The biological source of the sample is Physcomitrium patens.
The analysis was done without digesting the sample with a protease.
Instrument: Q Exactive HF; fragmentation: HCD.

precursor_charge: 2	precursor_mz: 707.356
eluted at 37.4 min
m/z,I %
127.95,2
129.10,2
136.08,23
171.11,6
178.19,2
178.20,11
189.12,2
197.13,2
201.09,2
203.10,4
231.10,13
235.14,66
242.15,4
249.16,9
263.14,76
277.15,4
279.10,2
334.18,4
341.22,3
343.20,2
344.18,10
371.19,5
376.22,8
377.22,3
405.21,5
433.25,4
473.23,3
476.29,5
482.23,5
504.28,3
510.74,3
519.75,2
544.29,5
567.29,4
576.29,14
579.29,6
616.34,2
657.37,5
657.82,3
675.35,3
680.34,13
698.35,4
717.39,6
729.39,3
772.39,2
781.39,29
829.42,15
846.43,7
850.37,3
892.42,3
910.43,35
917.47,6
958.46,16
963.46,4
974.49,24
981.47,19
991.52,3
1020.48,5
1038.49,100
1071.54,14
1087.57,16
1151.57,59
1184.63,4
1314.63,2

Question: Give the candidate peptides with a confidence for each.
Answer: VYLGAETTRSM[+15.9949]GL [99%]

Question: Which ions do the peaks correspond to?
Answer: imm. Y (136.08); y2-H2O (171.11); y2 (189.12); internal AE (201.09); internal TT (203.10); internal ET (231.10); a2 (235.14); internal LGA (242.15); internal YL-CO (249.16); b2 (263.14); internal YL (277.15); internal YLG (334.18); internal LGAE (371.19); b3 (376.22); internal YLGA (405.21); b4 (433.25); a5 (476.29); y9-H2O²⁺ (482.23); b5 (504.28); y10-H2O²⁺ (510.74); y10²⁺ (519.75); y11-CH4SO²⁺ (544.29); y11-H2O²⁺ (567.29); y11²⁺ (576.29); y5 (579.29); y6-CH4SO (616.34); y12²⁺ (657.82); prec-CH4SO²⁺ (675.35); y6 (680.34); prec-H2O²⁺ (698.35); y7-CH4SO (717.39); y7 (781.39); y8-CH4SO (846.43); y8-H2O (892.42); y8 (910.43); y9-CH4SO (917.47); y9-H2O (963.46); b9-NH3 (974.49); y9 (981.47); b9 (991.52); y10-H2O (1020.48); y10 (1038.49); y11-CH4SO (1087.57); y11 (1151.57); y12 (1314.63)

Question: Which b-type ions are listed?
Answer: b2, b3, b4, b5 and b9.

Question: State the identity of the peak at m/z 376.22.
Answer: Ion: b3. m/z: 376.22. Corresponds to the first 3 residues (VYL), charge 1+.